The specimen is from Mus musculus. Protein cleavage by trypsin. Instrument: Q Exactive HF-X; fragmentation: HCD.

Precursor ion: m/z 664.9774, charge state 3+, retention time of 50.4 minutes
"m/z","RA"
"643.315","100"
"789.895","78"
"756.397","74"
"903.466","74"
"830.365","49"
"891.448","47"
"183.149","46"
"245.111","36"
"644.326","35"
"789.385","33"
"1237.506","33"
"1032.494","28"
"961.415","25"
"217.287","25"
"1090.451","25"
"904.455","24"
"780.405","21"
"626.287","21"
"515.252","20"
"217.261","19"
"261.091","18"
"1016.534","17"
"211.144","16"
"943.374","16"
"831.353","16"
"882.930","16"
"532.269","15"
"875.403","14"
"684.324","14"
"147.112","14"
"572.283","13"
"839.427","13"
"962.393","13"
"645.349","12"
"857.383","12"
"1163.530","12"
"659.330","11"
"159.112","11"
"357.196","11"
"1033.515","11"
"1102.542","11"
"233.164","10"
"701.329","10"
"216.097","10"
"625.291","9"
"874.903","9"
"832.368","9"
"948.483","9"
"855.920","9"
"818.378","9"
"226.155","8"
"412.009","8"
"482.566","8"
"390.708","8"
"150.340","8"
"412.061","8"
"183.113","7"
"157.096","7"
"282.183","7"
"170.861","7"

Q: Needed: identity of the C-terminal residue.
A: Glutamate, E.

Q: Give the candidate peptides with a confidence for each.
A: KPMSQEEMEFIQRGGPE
Certainty: 99%
Could also be: none

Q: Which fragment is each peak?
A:
int. SQ 216.097
b2 226.155
y2 245.111
int. EM 261.091
b3 357.196
y5 515.252
b5 572.283
y6-NH3 626.287
y6 643.315
b6 701.329
y7 756.397
b7 830.365
b15++ 874.903
b15++ isotope 875.403
y8 903.466
b8 961.415
y9 1032.494
b9 1090.451
y10 1163.530
b10 1237.506

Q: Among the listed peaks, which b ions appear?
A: b2, b3, b5, b6, b7, b8, b9, b10 and b15.